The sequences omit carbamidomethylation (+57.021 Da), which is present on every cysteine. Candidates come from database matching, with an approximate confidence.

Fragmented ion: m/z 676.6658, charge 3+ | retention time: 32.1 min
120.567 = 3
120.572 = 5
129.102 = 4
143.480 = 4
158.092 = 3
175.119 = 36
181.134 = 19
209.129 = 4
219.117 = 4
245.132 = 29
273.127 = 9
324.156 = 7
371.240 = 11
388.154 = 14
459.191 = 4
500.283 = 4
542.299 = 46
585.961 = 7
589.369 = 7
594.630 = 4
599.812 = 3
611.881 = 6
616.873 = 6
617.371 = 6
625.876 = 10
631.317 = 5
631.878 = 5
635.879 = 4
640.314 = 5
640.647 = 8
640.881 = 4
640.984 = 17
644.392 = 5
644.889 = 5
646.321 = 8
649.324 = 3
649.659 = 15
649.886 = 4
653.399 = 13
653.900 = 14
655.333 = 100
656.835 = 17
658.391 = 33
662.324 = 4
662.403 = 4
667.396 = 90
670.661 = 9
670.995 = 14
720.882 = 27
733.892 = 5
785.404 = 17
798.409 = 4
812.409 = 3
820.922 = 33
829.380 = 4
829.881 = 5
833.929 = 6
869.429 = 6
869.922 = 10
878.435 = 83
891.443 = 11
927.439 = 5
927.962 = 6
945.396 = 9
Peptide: (ac)-MVDAEKNDANIREEPVR [favoured, 80%]
Neutral mass: 2026.976 Da
Annotated peaks: 878.435 y15^2+ | 542.299 y9^2+ | 175.119 y1 | 820.922 y14^2+ | 245.132 a2 | 720.882 y12^2+ | 656.835 y11^2+ | 785.404 y13^2+ | 388.154 b3 | 670.995 prec-NH3^3+ | 371.240 y3 | 869.922 y15-NH3^2+ | 945.396 b8 | 273.127 b2 | 670.661 prec-H2O^3+ | 585.961 y15^3+ | 927.962 y16^2+ | 869.429 y15-H2O^2+ | 927.439 b16^2+ | 829.881 b14^2+ isotope | 500.283 y4 | 829.380 b14^2+ | 459.191 b4 | 158.092 y1-NH3 | 599.812 y10^2+ | 812.409 y14-NH3^2+

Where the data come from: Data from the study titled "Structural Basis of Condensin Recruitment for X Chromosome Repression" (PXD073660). The sample was obtained from Caenorhabditis elegans. Recorded for this sample: treatment: BS3 cross-linking; dose: 0.5 mM BS3; extract: in-gel trypsin digest of cross-linked bands. The sample was digested using trypsin. Acquisition was done on Orbitrap Ascend.